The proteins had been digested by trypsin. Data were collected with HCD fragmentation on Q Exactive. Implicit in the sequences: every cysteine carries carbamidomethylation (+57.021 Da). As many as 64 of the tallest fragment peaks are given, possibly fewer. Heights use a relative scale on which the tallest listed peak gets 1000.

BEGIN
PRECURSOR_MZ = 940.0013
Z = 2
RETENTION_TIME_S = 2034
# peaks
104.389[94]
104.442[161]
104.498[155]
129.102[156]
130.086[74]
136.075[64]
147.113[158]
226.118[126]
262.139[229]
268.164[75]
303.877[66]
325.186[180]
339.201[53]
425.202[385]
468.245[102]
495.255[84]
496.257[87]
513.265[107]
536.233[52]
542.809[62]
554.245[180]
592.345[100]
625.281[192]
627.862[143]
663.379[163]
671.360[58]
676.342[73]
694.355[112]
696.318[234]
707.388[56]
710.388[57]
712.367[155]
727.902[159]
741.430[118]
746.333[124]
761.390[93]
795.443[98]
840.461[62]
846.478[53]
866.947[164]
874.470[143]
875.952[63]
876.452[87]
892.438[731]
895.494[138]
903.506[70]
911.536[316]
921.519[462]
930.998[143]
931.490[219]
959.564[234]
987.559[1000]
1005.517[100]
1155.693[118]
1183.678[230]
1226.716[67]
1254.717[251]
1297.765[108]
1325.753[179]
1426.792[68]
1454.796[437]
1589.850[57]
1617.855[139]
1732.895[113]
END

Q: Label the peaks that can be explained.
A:
ion	m/z
y1-18	129.102
y1-17	130.086
Imm-Y	136.075
y1	147.113
y2	262.139
internal PVA	268.164
internal PVAA	339.201
y3	425.202
internal PVAAE	468.245
y4-18	536.233
b9^2	542.809
y4	554.245
b10^2	592.345
y5	625.281
b11^2	627.862
b12^2	663.379
y6	696.318
b13^2	727.902
b6	761.390
a7	846.478
b15^2	866.947
b7	874.470
y15^2	875.952
y15^2 13C	876.452
y8	892.438
p-18^2	930.998
p-17^2	931.490
a8	959.564
b8	987.559
y9	1005.517
b10	1183.678
a11	1226.716
b11	1254.717
a12	1297.765
b12	1325.753
a13	1426.792
b13	1454.796
b14	1617.855
b15	1732.895

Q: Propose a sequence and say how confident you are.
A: KFAREEIIPVAAEYDK (prob. 99%)

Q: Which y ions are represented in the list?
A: y1, y2, y3, y4, y5, y6, y8, y9 and y15.

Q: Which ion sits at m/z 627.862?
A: The peak at m/z 627.862 comes from b11^2, that is, the first 11 residues (KFAREEIIPVA), charge 2+.

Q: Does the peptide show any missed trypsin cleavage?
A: 2, after K1 and R4.

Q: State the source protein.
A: Medium-chain specific acyl-CoA dehydrogenase, mitochondrial (ACADM, P11310), residues 54 to 69.